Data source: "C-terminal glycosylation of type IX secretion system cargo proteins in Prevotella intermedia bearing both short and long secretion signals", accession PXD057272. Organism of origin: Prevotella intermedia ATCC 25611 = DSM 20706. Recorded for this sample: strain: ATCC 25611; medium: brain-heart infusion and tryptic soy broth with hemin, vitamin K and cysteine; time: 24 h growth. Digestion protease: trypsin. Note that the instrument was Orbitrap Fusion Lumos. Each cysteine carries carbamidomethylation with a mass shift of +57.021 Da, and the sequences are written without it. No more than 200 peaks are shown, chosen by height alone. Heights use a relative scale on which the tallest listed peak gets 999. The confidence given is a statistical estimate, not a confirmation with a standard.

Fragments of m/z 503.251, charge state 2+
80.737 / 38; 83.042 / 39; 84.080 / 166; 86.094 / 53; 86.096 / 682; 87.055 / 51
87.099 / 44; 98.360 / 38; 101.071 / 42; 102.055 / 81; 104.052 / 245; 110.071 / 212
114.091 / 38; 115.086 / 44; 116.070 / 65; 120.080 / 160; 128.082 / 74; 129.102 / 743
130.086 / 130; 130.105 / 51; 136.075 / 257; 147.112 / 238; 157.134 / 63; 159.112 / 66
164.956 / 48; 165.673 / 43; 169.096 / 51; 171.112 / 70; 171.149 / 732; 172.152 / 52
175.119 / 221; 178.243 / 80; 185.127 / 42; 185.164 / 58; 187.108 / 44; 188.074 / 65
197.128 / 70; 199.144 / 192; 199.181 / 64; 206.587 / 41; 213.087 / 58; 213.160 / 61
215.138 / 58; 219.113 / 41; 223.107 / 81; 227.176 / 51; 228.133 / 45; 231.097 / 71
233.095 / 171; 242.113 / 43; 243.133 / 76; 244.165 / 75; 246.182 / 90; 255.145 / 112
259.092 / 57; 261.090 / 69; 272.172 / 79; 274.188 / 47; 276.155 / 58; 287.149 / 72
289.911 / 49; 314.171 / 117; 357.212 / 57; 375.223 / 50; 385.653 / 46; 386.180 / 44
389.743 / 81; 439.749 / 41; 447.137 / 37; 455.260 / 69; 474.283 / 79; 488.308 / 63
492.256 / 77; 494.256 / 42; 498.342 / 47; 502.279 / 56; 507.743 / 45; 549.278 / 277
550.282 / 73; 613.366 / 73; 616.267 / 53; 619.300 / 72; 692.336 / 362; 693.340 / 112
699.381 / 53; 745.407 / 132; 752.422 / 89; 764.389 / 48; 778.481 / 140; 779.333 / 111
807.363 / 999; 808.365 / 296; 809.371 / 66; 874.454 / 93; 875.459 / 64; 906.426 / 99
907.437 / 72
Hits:
1. VVDE(me)GGYPR (confidence 0.90)
Molecular formula: C44H68N12O15; Calculated mass: 1004.4927 Da; Intensity explained: 37%; Bonds covered: 7 of 8
Interpreted peaks:
Y immonium 136.075
a2 171.149
a2 M+1 172.152
y1 175.119
b2 199.144
y2-17 255.145
y2 272.172
b3 314.171
y4 492.256
y5 549.278
y5 M+1 550.282
y6 692.336
y6 M+1 693.340
y7 807.363
y7 M+1 808.365
y7 M+2 809.371
y8 906.426
y8 M+1 907.437